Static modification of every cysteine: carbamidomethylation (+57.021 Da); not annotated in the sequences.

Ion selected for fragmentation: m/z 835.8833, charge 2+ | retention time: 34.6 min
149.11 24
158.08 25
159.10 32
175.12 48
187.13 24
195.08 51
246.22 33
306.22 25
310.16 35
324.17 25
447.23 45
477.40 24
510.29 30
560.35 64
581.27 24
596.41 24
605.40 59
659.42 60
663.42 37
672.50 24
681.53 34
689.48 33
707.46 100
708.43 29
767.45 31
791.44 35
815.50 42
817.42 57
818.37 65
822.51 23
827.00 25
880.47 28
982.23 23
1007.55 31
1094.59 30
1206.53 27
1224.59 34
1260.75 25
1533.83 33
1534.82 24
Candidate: HGEGEAWLADGTHYK
ID confidence: very strong, 99%
Modifications: none
Molecular formula: C74H103N21O24
Calculated monoisotopic mass: 1669.7485 Da
Precursor error: +2.1 ppm
Intensity explained: 43%
Taxon: Trypanosoma brucei
Order not shown by the fragments: G4-E5, W7-L8, A9-D10, G11-T12, Y14-K15
Annotation:
149.11 24 ?
158.08 25 ?
159.10 32 W immonium
175.12 48 ?
187.13 24 ?
195.08 51 b2
246.22 33 ?
306.22 25 b3-H2O
310.16 35 y2
324.17 25 b3
447.23 45 y3
477.40 24 ?
510.29 30 b5
560.35 64 ?
581.27 24 b6
596.41 24 ?
605.40 59 y5
659.42 60 ?
663.42 37 ?
672.50 24 b13-H2O^2
681.53 34 b13^2
689.48 33 ?
707.46 100 ?
708.43 29 ?
767.45 31 b7 or y14^2
791.44 35 y7
815.50 42 ?
817.42 57 ?
818.37 65 ?
822.51 23 ?
827.00 25 p-H2O^2
880.47 28 b8
982.23 23 ?
1007.55 31 ?
1094.59 30 ?
1206.53 27 b12-H2O
1224.59 34 b12
1260.75 25 ?
1533.83 33 y14
1534.82 24 y14 iso1

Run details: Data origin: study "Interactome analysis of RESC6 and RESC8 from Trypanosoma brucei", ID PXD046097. The origin of the sample is Trypanosoma brucei. Sample details: strain: procyclic form 29-13; material: mitochondrial extract; extract: streptavidin pulldown of biotinylated proteins; genotype: RESC6-TurboID, RESC14 RNAi. Protease used: trypsin. Fragmentation by HCD; spectra measured on Orbitrap Fusion Lumos. The fragment scans are low resolution (about ±0.5 m/z).